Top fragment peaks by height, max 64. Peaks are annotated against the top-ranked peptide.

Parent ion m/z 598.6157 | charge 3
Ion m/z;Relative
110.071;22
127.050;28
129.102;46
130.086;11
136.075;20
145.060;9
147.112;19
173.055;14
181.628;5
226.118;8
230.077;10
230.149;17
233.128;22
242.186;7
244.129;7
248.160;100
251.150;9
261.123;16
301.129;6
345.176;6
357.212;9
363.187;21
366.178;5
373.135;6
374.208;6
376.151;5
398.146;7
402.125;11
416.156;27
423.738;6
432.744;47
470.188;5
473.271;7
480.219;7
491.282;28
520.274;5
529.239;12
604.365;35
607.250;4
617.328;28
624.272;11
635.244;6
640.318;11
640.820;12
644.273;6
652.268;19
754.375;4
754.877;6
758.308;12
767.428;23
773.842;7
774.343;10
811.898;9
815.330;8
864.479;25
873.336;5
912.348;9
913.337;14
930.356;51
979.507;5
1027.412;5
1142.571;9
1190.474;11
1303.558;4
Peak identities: 147.112 -> y1 +K; 248.160 -> y2 +T; 363.187 -> y3 +D; 491.282 -> y4 +K; 604.365 -> y5 +I; 767.428 -> y6 +Y; 864.479 -> y7 +P; 432.744 -> y7^2; 979.507 -> y8 +D; 1142.571 -> y9 +Y; 640.318 -> y10^2 +H; 754.375 -> y12^2 +DL; 173.055 -> b2 +GD; 402.125 -> b4 +ND; 652.268 -> b6 +LH; 815.330 -> b7 +Y; 930.356 -> b8 +D; 1027.412 -> b9 +P; 1190.474 -> b10 +Y; 1303.558 -> b11 +I; 773.842 -> b13^2 +KD; 129.102 -> y1-18; 130.086 -> y1-17; 230.149 -> y2-18; 345.176 -> y3-18; 473.271 -> y4-18; 423.738 -> y7-18^2; 635.244 -> b6-17; 912.348 -> b8-18; 913.337 -> b8-17; 145.060 -> a2; 624.272 -> a6; 230.077 -> int DN; 233.128 -> int PY-28; 242.186 -> int IK; 244.129 -> int KD; 251.150 -> int LH; 261.123 -> int PY; 301.129 -> int HY; 357.212 -> int IKD; 366.178 -> int DLH; 374.208 -> int PYI; 376.151 -> int YDP; 416.156 -> int HYD; 480.219 -> int NDLH; 520.274 -> int YIKD; 529.239 -> int DLHY; 617.328 -> int PYIKD; 110.071 -> H immonium; 136.075 -> Y immonium; 640.820 -> y10^2+i; 754.877 -> y12^2+i; 774.343 -> b13^2+i
First choice: GDNDLHYDPYIKDTK
Estimated confidence: 0.99
Modifications: none; Formula: C79H116N20O28; Precursor mass error: -0.8 ppm; Share of listed intensity explained: 90%; Backbone bonds with an ion: 13 of 14; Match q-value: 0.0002; From protein: Acetyl-coenzyme A carboxylase carboxyl transferase subunit beta, chloroplastic (accD, P56765); Location: 133-147

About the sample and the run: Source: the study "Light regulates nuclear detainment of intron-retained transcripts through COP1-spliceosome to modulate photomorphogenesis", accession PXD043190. The sample comes from Arabidopsis thaliana. The sample: genotype: DCS3 overexpression (HA tag); treatment: immunoprecipitation bait DCS3 (HA tag). Proteolytic enzyme: trypsin. These are HCD spectra acquired on Orbitrap Fusion.